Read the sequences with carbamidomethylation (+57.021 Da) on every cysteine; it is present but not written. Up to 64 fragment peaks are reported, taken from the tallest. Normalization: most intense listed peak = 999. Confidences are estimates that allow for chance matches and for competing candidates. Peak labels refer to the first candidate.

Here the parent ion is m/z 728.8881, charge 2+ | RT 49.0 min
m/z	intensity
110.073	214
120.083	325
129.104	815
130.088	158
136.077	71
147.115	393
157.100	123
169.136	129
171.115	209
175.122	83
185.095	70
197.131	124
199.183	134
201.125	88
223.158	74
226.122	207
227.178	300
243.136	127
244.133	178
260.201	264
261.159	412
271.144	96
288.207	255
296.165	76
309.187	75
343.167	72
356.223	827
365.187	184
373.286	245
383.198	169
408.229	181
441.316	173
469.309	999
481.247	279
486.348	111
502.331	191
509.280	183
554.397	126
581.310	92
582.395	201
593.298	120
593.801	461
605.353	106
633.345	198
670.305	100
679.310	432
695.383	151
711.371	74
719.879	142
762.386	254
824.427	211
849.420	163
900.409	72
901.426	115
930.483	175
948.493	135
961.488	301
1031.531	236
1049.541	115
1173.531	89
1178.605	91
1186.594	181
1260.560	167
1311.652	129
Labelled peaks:
y1-H2O 129.104
y2 261.159
y1 147.115
imm F 120.083
y8 961.488
y8^2 481.247
b7 762.386
b10-H2O 1031.531
imm H 110.073
y7 824.427
b6 633.345
b4-H2O 365.187
y4 509.280
y3 408.229
y2-NH3 244.133
b9-H2O 930.483
b4 383.198
b8 849.420
y1-NH3 130.088
y6 695.383
parent-H2O^2 719.879
b9 948.493
a2 197.131
b10 1049.541
a6 605.353
y10^2 581.310
b11-H2O 1178.605
b3 296.165
Candidate peptides: {"(-17.03)-QLASLHESVTFNK": "99%"}
Chemical formula: C65H101N17O21
Monoisotopic mass: 1455.7358 Da
Precursor mass error: +17.7 ppm
Share of listed intensity explained: 46%
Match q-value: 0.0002
Protein: UPF0358 protein BTBSAS_30079 (ylaN, A0A1D2LHW6)
Precursor neutral mass: 1455.762 Da
Stretches of unproven order: Q1-A3

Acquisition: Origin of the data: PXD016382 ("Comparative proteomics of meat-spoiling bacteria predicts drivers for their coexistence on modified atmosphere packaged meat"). Sample details: material: bacterial cells; medium: meat simulation medium; time: exponential growth phase. Cleaved with trypsin. The mass spectrometer used was Q Exactive HF-X, with HCD as the fragmentation method.